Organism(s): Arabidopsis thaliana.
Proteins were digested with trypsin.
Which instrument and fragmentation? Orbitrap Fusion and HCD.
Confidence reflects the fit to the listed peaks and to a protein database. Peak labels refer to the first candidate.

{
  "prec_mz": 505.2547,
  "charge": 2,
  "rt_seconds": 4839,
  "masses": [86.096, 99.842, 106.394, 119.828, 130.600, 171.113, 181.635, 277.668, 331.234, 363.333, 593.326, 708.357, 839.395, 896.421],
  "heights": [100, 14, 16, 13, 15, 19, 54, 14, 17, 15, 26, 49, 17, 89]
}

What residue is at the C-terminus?
K, that is, lysine.

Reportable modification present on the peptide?
No, none to report.

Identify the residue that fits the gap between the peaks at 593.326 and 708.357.
gap=115.031; residue=aspartate (D); residue mass=115.027

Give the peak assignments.
L/I immonium (86.096), b(2) (171.113), y(3) (331.234), y(5) (593.326), y(6) (708.357), y(7) (839.395), y(8) (896.421)

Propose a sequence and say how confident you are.
LGMDFDALK (prob. 0.99)

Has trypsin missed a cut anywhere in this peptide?
None present.

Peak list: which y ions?
y3, y5, y6, y7 and y8.

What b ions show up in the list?
b2.

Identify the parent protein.
Calcium-transporting ATPase 10, plasma membrane-type (ACA10, Q9SZR1), residues 559 to 567 (other genes whose proteins hold it: 2).